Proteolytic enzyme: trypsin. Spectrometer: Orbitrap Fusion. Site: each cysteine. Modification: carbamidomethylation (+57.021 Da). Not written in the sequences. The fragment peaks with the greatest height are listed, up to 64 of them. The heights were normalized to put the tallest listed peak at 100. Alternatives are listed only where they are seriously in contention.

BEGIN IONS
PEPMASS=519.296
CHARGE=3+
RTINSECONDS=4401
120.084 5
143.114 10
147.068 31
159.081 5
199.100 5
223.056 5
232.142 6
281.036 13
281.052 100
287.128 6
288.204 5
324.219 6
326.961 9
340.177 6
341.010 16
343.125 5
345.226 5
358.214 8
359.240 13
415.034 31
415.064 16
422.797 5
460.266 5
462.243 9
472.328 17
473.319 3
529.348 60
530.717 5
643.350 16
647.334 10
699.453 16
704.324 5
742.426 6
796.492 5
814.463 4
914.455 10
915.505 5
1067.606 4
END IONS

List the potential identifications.
- FPIIGDVDGLGLALR | 0.99

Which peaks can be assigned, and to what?
288.204  y2
358.214  b3
359.240  y3
472.328  y4
529.348  y5
643.350  b6
699.453  y7
742.426  b7
814.463  y8
914.455  b9